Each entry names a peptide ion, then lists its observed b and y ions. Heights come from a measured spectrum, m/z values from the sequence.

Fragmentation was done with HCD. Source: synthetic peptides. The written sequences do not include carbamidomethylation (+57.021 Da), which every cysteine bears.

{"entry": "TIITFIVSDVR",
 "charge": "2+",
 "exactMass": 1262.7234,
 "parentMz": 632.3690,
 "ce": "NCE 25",
 "ms2": [[1049.599, 689, "y9"], [936.515, 789, "y8"], [835.467, 490, "y7"], [788.492, 20, "b7"], [688.399, 559, "y6"], [575.315, 440, "y5"], [525.303, 110, "y9++"], [476.246, 230, "y4"], [468.761, 20, "y8++"], [429.271, 150, "b4"], [418.237, 40, "y7++"], [389.214, 70, "y3"], [328.223, 230, "b3"], [274.187, 220, "y2"], [215.139, 999, "b2"], [175.119, 30, "y1"]]}

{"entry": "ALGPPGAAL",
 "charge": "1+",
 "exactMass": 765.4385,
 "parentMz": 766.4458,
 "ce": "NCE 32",
 "ms2": [[635.351, 80, "b8"], [582.325, 230, "y7"], [564.314, 220, "b7"], [525.303, 999, "y6"], [493.277, 70, "b6"], [436.255, 30, "b5"], [428.250, 280, "y5"], [339.203, 40, "b4"], [242.150, 80, "b3"], [185.128, 30, "b2"]]}

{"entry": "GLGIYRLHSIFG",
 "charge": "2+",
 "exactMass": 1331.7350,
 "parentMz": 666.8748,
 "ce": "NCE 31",
 "ms2": [[1162.637, 110, "y10"], [1110.642, 70, "b10"], [997.558, 120, "b9"], [992.531, 140, "y8"], [910.526, 190, "b8"], [829.468, 30, "y7"], [773.467, 60, "b7"], [660.383, 50, "b6"], [638.364, 20, "y11++"], [629.359, 150, "b11++"], [581.822, 80, "y10++"], [560.283, 40, "y5"], [555.825, 330, "b10++"], [553.311, 20, "y9++"], [499.283, 999, "b9++"], [455.767, 290, "b8++"], [423.224, 10, "y4"], [341.218, 30, "b4"], [336.192, 20, "y3"], [228.134, 100, "b3"], [223.108, 300, "y2"], [171.113, 70, "b2"]]}

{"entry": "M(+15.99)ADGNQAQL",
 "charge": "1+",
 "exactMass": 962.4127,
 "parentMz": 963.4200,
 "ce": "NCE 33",
 "ms2": [[832.325, 100, "b8"], [704.267, 549, "b7"], [633.230, 839, "b6"], [505.171, 999, "b5"], [459.256, 90, "y4"], [391.128, 420, "b4"], [334.107, 669, "b3"], [331.198, 80, "y3"], [260.160, 240, "y2"], [219.080, 889, "b2"]]}

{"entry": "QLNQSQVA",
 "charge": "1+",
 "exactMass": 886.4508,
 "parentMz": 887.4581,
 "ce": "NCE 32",
 "ms2": [[798.410, 150, "b7"], [699.342, 170, "b6"], [646.315, 90, "y6"], [571.283, 350, "b5"], [484.251, 340, "b4"], [404.214, 90, "y4"], [356.193, 999, "b3"], [242.150, 360, "b2"]]}

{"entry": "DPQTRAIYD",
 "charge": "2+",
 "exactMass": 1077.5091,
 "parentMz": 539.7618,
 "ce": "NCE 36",
 "ms2": [[866.437, 799, "y7"], [782.416, 619, "b7"], [738.378, 999, "y6"], [669.331, 899, "b6"], [637.330, 250, "y5"], [598.294, 190, "b5"], [482.248, 100, "y8++"], [481.229, 150, "y4"], [473.243, 60, "b8++"], [341.146, 70, "b3"], [335.169, 250, "b6++"], [299.651, 240, "b5++"], [297.108, 829, "y2"], [213.087, 240, "b2"], [134.045, 480, "y1"]]}

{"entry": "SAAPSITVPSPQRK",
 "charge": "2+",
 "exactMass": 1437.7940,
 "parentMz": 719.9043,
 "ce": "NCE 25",
 "ms2": [[1209.695, 147, "y11"], [1112.642, 59, "y10"], [1025.610, 29, "y9"], [912.526, 323, "y8"], [811.478, 118, "y7"], [727.398, 59, "b8"], [712.410, 793, "y6"], [640.870, 294, "y12++"], [628.330, 29, "b7"], [605.351, 999, "y11++"], [528.325, 29, "y4"], [527.282, 59, "b6"], [230.114, 59, "b3"], [159.076, 59, "b2"]]}

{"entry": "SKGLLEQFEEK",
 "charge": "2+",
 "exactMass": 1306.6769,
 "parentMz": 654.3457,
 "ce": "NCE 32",
 "ms2": [[1161.579, 30, "b10"], [1092.557, 999, "y9"], [1035.536, 140, "y8"], [1032.536, 50, "b9"], [922.452, 470, "y7"], [903.493, 30, "b8"], [809.368, 330, "y6"], [756.425, 30, "b7"], [680.325, 160, "y5"], [628.366, 30, "b6"], [610.830, 170, "y10++"], [552.266, 170, "y4"], [518.271, 20, "y8++"], [499.324, 70, "b5"], [405.198, 80, "y3"], [386.240, 90, "b4"], [276.155, 140, "y2"], [273.156, 90, "b3"], [216.134, 380, "b2"], [147.113, 110, "y1"]]}